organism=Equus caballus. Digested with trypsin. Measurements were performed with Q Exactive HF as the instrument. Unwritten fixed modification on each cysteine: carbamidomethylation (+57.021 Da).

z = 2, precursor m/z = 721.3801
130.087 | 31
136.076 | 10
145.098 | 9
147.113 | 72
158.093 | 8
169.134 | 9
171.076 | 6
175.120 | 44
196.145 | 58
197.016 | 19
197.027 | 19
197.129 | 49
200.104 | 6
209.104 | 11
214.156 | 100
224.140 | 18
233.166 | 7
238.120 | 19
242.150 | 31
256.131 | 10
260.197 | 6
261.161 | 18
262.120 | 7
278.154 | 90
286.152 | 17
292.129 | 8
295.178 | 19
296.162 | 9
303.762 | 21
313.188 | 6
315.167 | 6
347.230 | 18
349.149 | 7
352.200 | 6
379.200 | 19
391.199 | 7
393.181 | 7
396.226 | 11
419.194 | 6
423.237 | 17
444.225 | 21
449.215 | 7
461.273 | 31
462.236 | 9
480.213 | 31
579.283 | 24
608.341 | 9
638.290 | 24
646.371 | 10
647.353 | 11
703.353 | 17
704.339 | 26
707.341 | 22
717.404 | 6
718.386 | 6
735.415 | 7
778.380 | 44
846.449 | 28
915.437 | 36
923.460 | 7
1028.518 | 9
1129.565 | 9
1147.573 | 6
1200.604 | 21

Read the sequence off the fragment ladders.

The precursor m/z of 721.3801 at charge 2+ translates to a neutral mass of 1440.746 Da.

y series, read from the C-terminus, beginning at water plus a proton (19.018):
y1 147.113: +128.095 = K
y2 278.154: +131.041 = M
y3 393.181: +115.027 = D
y4 480.213: +87.032 = S
y5 579.283: +99.070 = V
y6 707.341: +128.058 = Q
y7 778.380: +71.039 = A
y8 915.437: +137.057 = H
y9 1028.518: +113.081 = L/I
y10 1129.565: +101.047 = T
y11 1200.604: +71.039 = A
Gap between the last y ion and the whole peptide (MH+): 241.15 = a mass that would fit L/I + Q

The b-ion series, read from the N-terminus, with a start of 1.007 (one proton):
b2 242.150: +241.143 = a mass that would fit L/I + Q
b3 313.188: +71.038 = A
b 735.415: +422.227 = a gap that this step does not resolve

Combined: [gap 241.143]ATLHAQVSDMK. These steps give only the mass of each gap. Mass does not tell L from I, so L stands for either.

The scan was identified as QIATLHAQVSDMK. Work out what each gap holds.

QI accounts for the 241.143 gap (calc. 241.143).
Whole peptide: calculated 1440.739 Da, measured 1440.746.

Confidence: 99%
Annotated peaks: 214.156 a_2; 278.154 y_2; 147.113 y_1; 778.380 y_7; 915.437 y_8; 242.150 b_2; 130.087 y_1-NH3; 480.213 y_4; 846.449 b_8-NH3; 579.283 y_5; 707.341 y_6; 1200.604 y_11; 295.178 b_3-H2O; 224.140 b_2-H2O; 423.237 b_8-H2O 2+; 647.353 b_6-NH3; 209.104 int(HA); 396.226 b_4-H2O; 646.371 b_6-H2O; 1129.565 y_10; 296.162 b_3-NH3; 1028.518 y_9; 393.181 y_3; 735.415 b_7; 449.215 y_8-H2O 2+; 313.188 b_3; 718.386 b_7-NH3; 1147.573 b_11-NH3; 315.167 int(QVS); 717.404 b_7-H2O; 200.104 int(AQ); 352.200 int(TLH)